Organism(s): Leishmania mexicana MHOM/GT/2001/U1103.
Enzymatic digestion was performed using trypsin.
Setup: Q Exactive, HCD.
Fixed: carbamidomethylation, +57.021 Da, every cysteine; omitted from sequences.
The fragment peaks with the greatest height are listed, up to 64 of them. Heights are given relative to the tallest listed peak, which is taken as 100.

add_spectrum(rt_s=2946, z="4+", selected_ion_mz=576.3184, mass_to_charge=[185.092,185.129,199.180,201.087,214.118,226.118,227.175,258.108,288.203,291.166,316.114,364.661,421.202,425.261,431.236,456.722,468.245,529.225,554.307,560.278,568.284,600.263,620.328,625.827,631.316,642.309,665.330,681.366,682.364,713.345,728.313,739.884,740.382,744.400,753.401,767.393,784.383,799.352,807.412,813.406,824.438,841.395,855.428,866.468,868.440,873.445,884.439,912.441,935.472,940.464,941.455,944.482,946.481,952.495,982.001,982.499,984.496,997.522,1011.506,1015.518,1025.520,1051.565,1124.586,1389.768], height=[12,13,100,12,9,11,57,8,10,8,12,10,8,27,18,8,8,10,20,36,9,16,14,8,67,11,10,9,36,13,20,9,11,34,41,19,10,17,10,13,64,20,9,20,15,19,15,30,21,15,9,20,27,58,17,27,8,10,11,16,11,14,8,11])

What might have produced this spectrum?
LLLACGERPQLVQAAQEHLR
P(correct): 99%

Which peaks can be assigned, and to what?
| m/z | ion |
|---|---|
| 288.203 | y2 +LR |
| 425.261 | y3 +H |
| 554.307 | y4 +E |
| 682.364 | y5 +Q |
| 753.401 | y6 +A |
| 824.438 | y7 +A |
| 952.495 | y8 +Q |
| 1051.565 | y9 +V |
| 1389.768 | y12 +PQL |
| 866.468 | y15²⁺ +GER |
| 946.481 | y16²⁺ +C |
| 982.001 | y17²⁺ +A |
| 227.175 | b2 +LL |
| 665.330 | y5-NH3 |
| 807.412 | y7-NH3 |
| 935.472 | y8-NH3 |
| 199.180 | a2 |
| 185.129 | internal LA |
| 226.118 | internal PQ |
| 258.108 | internal QE |
| 982.499 | y17²⁺+i |

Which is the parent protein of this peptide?
Uncharacterized protein (LMXM_25_1980, E9AXT0), residues 578 to 597.

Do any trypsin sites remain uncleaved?
None.

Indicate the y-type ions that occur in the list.
y2, y3, y4, y5, y6, y7, y8, y9, y12, y15, y16 and y17.

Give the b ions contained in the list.
b2.